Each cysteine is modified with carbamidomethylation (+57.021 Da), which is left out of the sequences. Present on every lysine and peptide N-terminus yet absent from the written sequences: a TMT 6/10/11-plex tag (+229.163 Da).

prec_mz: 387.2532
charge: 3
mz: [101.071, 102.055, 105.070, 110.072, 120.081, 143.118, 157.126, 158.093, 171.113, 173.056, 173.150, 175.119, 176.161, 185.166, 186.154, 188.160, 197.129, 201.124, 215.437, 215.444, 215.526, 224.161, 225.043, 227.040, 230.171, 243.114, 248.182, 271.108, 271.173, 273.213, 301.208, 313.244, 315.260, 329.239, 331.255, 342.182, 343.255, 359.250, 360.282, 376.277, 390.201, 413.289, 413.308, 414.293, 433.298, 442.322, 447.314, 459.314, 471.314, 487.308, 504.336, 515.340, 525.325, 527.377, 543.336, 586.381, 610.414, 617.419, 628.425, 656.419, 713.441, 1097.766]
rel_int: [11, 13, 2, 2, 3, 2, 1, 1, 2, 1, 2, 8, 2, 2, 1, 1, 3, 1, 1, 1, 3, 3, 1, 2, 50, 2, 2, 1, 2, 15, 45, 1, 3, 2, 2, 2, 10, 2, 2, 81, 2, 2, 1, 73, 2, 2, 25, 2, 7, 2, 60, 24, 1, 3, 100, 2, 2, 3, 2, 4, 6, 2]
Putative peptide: ALELGAK, 50%; ALEIGAK, 50%
Leucine and isoleucine cannot be told apart here.
Observed mass: 1158.738 Da
Labelled peaks (first sequence): Imm-E at 102.055 | int. LG-28 at 143.118 | int. LG at 171.113 | y2^2 at 224.161 | tag ion at 230.171 | a1 at 273.213 | b1 at 301.208 | y1-17 at 359.250 | y1 at 376.277 | b2 at 414.293 | y2 at 447.314 | y3-17 at 487.308 | y3 at 504.336 | a3 at 515.340 | b3-18 at 525.325 | b3 at 543.336 | y4 at 617.419 | a4 at 628.425 | b4 at 656.419 | b5 at 713.441

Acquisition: organism=Homo sapiens. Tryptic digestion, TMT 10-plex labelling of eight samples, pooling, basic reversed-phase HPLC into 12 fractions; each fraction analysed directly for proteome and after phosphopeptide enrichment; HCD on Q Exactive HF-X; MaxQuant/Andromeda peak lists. Sample details: strain: iPSC line with NKX2-1 GFP and SFTPC tdTomato reporters; material: iPSC-derived alveolar epithelial type 2 cells; genotype: doxycycline-inducible KRAS G12D in AAVS1; extract: whole proteome; tmt mix: doxycycline vs vehicle. Proteins were proteolysed with trypsin. The instrument was Q Exactive HF-X. The software merged each recognised isotope cluster into one peak at charge 1.